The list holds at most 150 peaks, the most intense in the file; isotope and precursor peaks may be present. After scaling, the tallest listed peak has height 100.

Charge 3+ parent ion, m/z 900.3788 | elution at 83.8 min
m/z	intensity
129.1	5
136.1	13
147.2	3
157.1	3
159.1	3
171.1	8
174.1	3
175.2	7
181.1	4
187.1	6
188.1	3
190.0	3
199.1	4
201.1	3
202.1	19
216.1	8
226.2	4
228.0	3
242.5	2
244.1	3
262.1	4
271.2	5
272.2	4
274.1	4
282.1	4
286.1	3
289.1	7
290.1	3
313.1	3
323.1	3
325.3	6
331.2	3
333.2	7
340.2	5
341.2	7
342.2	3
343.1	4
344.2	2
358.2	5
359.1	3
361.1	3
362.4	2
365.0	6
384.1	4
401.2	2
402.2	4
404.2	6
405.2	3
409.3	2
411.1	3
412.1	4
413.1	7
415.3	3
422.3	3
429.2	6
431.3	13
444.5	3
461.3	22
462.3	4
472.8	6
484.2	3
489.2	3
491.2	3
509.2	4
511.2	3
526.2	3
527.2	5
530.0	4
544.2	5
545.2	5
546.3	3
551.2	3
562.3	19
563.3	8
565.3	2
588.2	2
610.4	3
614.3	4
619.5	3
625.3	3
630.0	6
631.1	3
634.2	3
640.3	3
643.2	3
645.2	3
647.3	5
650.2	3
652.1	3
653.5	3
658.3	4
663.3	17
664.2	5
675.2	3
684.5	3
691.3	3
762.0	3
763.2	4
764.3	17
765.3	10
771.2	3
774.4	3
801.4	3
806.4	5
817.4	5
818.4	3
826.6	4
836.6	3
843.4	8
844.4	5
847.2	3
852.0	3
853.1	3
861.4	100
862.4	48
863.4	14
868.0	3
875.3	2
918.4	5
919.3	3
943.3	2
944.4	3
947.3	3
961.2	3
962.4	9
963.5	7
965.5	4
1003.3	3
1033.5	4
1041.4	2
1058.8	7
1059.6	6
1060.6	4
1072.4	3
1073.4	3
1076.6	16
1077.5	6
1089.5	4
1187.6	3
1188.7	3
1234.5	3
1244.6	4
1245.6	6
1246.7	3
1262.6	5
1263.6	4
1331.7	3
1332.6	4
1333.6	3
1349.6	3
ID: SNS(ph)SADISDTEYSGENTPTTTGAASR (prob. 0.35) or SNSS(ph)ADISDTEYSGENTPTTTGAASR (prob. 0.30) or SNSSADIS(ph)DTEYSGENTPTTTGAASR (prob. 0.10) or SNSSADISDT(ph)EYSGENTPTTTGAASR (prob. 0.10) or other (prob. 0.15)
Localization is not certain.
Source protein: Repression factor of MSEs protein 1 (RFM1, Q12192) | Taxon: Saccharomyces cerevisiae
Labelled peaks, assuming the first:
m/z 861.4: y9
m/z 862.4: y9 13C
m/z 461.3: y5
m/z 562.3: y6
m/z 202.1: b2
m/z 663.3: y7
m/z 764.3: y8
m/z 1076.6: y11
m/z 136.1: imm. Y
m/z 431.3: y9^2+
m/z 765.3: y8 13C
m/z 962.4: y10
m/z 563.3: y6 13C
m/z 175.2: y1
m/z 333.2: y3
m/z 1077.5: y11 13C
m/z 404.2: y4
m/z 429.2: b5-98
m/z 527.2: b5
m/z 1262.6: y13
m/z 358.2: b4-98
m/z 664.2: y7 13C
m/z 462.3: y5 13C
m/z 262.1: y2
m/z 1263.6: y13 13C
m/z 1089.5: b11-98
m/z 174.1: a2
m/z 1349.6: y14

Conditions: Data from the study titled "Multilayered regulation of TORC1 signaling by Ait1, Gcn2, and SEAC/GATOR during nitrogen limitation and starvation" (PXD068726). Source species: Saccharomyces cerevisiae. The digestion used trypsin. Mass spectrometer: Orbitrap Fusion Lumos. Fragments were measured at unit resolution, so match them within 0.5 m/z.